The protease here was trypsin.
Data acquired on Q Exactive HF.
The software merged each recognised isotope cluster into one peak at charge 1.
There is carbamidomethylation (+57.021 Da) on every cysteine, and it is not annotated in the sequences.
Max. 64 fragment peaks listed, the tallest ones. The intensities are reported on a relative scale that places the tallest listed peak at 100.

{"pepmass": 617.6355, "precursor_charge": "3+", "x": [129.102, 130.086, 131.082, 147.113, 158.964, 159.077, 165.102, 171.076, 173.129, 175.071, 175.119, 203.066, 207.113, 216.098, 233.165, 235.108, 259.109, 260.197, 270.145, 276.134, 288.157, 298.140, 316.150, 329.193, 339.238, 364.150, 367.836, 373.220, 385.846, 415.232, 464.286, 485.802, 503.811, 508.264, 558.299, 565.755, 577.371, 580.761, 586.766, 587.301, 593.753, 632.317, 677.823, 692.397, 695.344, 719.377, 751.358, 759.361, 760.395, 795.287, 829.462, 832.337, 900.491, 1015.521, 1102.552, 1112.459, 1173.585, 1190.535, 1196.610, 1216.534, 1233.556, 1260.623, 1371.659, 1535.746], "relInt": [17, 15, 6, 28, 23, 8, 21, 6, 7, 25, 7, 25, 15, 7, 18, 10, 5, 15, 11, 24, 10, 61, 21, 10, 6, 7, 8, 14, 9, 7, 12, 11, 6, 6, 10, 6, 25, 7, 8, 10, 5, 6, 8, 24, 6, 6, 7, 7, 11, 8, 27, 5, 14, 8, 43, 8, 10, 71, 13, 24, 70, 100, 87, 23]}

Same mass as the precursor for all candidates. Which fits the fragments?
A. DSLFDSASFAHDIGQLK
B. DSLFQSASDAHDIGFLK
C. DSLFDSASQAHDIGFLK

Select B (DSLFQSASDAHDIGFLK).

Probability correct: 0.99
Identified fragments:
- 129.102: y1-H2O
- 130.086: y1-NH3
- 131.082: int SA-CO
- 147.113: y1
- 159.077: int SA
- 175.071: a2
- 203.066: b2
- 216.098: int QS
- 260.197: y2
- 276.134: int FQ
- 288.157: a3
- 298.140: b3-H2O
- 316.150: b3
- 415.232: y7^2+
- 464.286: y4
- 508.264: y9^2+
- 577.371: y5
- 587.301: y11^2+
- 692.397: y6
- 829.462: y7
- 900.491: y8
- 1015.521: y9
- 1102.552: y10
- 1173.585: y11
- 1260.623: y12
- 1371.659: y13-NH3
- 1535.746: y14